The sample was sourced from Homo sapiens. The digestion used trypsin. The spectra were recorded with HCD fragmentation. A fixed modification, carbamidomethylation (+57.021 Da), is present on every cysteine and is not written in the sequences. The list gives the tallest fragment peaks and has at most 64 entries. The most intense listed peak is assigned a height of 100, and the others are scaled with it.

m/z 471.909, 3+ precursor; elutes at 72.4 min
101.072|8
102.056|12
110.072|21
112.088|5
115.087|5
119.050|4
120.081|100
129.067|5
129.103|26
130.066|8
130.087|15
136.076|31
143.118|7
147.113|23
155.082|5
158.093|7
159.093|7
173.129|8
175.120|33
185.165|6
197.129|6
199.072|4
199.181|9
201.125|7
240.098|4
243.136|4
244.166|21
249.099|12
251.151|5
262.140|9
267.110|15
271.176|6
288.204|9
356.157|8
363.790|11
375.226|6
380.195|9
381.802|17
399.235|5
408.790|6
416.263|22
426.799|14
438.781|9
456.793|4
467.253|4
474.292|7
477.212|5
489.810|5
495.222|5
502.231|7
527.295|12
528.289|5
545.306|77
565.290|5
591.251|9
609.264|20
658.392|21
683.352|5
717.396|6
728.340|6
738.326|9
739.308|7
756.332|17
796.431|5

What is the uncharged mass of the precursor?
By the relation M = (m/z − 1.00728) × 3, M is 1412.705 Da.

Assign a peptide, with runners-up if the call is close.
* EHIDNFLEQLR (99%)

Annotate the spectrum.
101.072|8 imm. Q
102.056|12 a1
110.072|21 imm. H
112.088|5 imm. R-NH3
115.087|5 ?
119.050|4 ?
120.081|100 imm. F
129.067|5 ?
129.103|26 ?
130.066|8 ?
130.087|15 ?
136.076|31 ?
143.118|7 ?
147.113|23 ?
155.082|5 ?
158.093|7 y1-NH3
159.093|7 ?
173.129|8 ?
175.120|33 y1
185.165|6 ?
197.129|6 ?
199.072|4 ?
199.181|9 ?
201.125|7 ?
240.098|4 ?
243.136|4 int(LE)
244.166|21 ?
249.099|12 b2-H2O
251.151|5 int(HI)
262.140|9 ?
267.110|15 b2
271.176|6 y2-NH3
288.204|9 y2
356.157|8 ?
363.790|11 ?
375.226|6 ?
380.195|9 b3
381.802|17 ?
399.235|5 y3-NH3
408.790|6 ?
416.263|22 y3
426.799|14 ?
438.781|9 ?
456.793|4 ?
467.253|4 ?
474.292|7 ?
477.212|5 b4-H2O
489.810|5 ?
495.222|5 b4
502.231|7 ?
527.295|12 y4-H2O
528.289|5 ?
545.306|77 y4
565.290|5 ?
591.251|9 b5-H2O
609.264|20 b5
658.392|21 y5
683.352|5 ?
717.396|6 ?
728.340|6 a6
738.326|9 b6-H2O
739.308|7 b6-NH3
756.332|17 b6
796.431|5 ?

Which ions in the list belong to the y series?
y1, y2, y3, y4 and y5.

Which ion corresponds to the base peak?
mz=120.081; ion=imm. F; description=the immonium ion of phenylalanine